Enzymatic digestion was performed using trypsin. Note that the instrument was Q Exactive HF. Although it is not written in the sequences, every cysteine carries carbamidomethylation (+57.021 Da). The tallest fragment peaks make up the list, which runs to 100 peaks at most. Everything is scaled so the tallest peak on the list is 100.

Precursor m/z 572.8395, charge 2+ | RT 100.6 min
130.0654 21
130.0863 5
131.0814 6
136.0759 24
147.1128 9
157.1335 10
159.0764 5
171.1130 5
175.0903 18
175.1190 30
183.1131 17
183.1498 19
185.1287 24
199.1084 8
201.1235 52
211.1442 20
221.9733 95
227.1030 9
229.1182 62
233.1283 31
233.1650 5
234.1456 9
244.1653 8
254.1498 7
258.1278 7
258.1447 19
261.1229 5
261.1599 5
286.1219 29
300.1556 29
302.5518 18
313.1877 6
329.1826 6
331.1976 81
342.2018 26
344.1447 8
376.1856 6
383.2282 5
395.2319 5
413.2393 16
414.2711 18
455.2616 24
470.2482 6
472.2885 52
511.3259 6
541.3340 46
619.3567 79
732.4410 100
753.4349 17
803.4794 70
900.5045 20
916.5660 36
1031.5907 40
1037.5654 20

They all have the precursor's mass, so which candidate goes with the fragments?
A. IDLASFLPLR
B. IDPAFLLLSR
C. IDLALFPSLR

C (IDLALFPSLR).

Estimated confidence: 99%
Fragment assignments: 157.1335 internal-LA-CO; 175.1190 y_1; 185.1287 internal-LA; 201.1235 a_2; 229.1182 b_2; 233.1650 internal-LF-CO; 261.1599 internal-LF; 300.1556 internal-DLA; 342.2018 b_3; 395.2319 b_4-H2O; 413.2393 b_4; 455.2616 y_4-NH3; 472.2885 y_4; 619.3567 y_5; 732.4410 y_6; 803.4794 y_7; 916.5660 y_8; 1031.5907 y_9
Probable co-eluting peptide: SAVALPYPEPLIHFALVHGTR/4 at m/z 572.82, with 159.0764 b_2; 258.1447 b_3; 329.1826 b_4; 470.2482 y_4; 753.4349 y_7; 900.5045 y_8; 1037.5654 y_9